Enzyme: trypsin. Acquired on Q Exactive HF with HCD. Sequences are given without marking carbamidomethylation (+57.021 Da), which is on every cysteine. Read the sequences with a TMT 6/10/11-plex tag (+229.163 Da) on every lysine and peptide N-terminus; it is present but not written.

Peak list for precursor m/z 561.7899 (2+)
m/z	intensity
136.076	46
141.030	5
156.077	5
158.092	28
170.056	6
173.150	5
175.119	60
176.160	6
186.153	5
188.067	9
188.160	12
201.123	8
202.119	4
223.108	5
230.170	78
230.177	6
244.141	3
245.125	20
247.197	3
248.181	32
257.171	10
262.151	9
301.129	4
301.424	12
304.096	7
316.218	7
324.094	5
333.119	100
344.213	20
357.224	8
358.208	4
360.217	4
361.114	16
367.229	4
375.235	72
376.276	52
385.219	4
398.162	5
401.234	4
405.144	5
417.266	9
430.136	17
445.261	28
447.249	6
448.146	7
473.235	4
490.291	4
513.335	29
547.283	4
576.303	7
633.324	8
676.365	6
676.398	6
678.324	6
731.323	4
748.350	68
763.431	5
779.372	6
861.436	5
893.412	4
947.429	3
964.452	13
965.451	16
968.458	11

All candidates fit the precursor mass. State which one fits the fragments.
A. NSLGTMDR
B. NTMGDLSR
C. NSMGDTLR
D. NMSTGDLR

Which one? B, NTMGDLSR. Matched ions (b and y): 3 for A, 12 for B, 3 for C and 3 for D.

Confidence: 0.90
Peak identities: y1-NH3 at 158.09, y1 at 175.12, tag ion at 230.17, y2-H2O at 244.14, y2-NH3 at 245.13, y2 at 262.15, MGD internal at 304.10, a1 at 316.22, b1 at 344.21, y3-H2O at 357.22, y3-NH3 at 358.21, y3 at 375.24, TMGD internal at 405.14, a2 at 417.27, b2 at 445.26, y4-NH3 at 473.24, y5 at 547.28, b3 at 576.30, b4 at 633.32, y6 at 678.32, b5-NH3 at 731.32, b5 at 748.35, y7 at 779.37, b6 at 861.44